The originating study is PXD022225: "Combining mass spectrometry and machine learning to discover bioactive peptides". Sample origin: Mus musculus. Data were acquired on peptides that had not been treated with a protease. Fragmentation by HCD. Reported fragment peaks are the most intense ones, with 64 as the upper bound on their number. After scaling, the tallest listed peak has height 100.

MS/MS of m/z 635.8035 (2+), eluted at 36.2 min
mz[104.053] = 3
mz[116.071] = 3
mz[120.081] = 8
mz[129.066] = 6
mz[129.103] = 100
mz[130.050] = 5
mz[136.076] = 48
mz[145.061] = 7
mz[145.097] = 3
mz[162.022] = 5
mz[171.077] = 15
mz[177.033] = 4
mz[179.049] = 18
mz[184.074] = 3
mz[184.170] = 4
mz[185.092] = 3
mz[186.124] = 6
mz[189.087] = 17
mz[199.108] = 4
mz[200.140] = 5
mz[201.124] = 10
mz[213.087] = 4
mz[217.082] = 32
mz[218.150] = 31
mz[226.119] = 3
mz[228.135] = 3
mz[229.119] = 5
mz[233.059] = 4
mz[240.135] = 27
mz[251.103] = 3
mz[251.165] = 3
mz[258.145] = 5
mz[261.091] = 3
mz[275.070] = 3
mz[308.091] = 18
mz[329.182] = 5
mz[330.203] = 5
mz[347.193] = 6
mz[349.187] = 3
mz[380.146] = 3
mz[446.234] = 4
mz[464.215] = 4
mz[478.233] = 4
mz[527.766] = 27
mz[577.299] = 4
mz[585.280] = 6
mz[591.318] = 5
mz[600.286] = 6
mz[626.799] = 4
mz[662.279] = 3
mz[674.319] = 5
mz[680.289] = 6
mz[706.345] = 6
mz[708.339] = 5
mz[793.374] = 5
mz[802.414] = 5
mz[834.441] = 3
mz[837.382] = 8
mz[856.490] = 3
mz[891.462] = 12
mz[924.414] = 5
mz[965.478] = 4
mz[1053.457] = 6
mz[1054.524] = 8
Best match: TDYGKDLMEKA
Posterior probability: 99%
PTMs: none
Formula: C54H87N13O20S
Mass error: +1.1 ppm
Explained intensity: 53%
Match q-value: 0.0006
Organism: Mus musculus
Peak labels: [(104.053, "imm M"), (136.076, "imm Y"), (186.124, "int. GK"), (189.087, "a2"), (200.140, "y2-H2O"), (201.124, "y2-NH3"), (217.082, "b2"), (218.150, "y2"), (229.119, "int. DL"), (240.135, "int. EK-H2O"), (258.145, "int. EK"), (261.091, "int. ME"), (329.182, "y3-H2O"), (347.193, "y3"), (349.187, "int. YGK"), (380.146, "b3"), (446.234, "y8++"), (464.215, "int. DYGK"), (478.233, "y4"), (527.766, "y9++"), (585.280, "y10++"), (591.318, "y5"), (626.799, "prec-H2O++"), (662.279, "b6-H2O"), (680.289, "b6"), (706.345, "y6"), (793.374, "b7"), (834.441, "y7"), (891.462, "y8"), (924.414, "b8"), (1053.457, "b9"), (1054.524, "y9")]